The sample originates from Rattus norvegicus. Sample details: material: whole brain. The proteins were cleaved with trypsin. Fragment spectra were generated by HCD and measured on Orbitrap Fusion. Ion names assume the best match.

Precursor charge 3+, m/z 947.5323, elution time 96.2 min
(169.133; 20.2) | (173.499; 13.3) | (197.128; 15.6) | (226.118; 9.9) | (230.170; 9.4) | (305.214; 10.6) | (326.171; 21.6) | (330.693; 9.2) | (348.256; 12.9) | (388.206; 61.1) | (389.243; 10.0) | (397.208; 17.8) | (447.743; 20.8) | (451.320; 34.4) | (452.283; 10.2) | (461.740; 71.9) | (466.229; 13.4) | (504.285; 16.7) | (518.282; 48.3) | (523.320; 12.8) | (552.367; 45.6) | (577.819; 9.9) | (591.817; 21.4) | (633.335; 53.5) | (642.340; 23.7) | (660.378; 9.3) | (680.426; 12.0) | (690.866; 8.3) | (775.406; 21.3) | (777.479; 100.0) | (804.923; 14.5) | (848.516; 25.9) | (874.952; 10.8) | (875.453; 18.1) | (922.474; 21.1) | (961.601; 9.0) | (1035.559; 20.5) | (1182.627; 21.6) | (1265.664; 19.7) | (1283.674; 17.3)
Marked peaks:
* 451.320 = y1 +K[+304.2071]
* 552.367 = y2 +T
* 680.426 = y3 +Q
* 777.479 = y4 +P
* 389.243 = y4++
* 848.516 = y5 +A
* 961.601 = y6 +L
* 452.283 = b1 +[+304.2071]-F
* 523.320 = b2 +A
* 660.378 = b3 +H
* 330.693 = b3++
* 775.406 = b4 +D
* 388.206 = b4++
* 922.474 = b5 +F
* 461.740 = b5++
* 1035.559 = b6 +L
* 518.282 = b6++
* 1182.627 = b7 +F
* 591.817 = b7++
* 1283.674 = b8 +T
* 642.340 = b8++
* 690.866 = b9++ +P
* 804.923 = b11++ +VE
* 1265.664 = b8-H2O
* 633.335 = b8-H2O++
* 874.952 = b13-H2O++
* 169.133 = int PV-CO
* 197.128 = int PV
* 226.118 = int PQ
* 326.171 = int PVE
* 397.208 = int PVEA
* 305.214 = whole tag
* 875.453 = b13-H2O++ isotope
Proposed peptide: [+304.2071]-FAHDFLFTPVEASLLAPQTK[+304.2071] [99%]
PTMs: a TMTpro tag on the N-terminus and a TMTpro tag on K20
Calculated monoisotopic mass: 2839.5769 Da
Precursor error: -0.7 ppm
Organism: Rattus norvegicus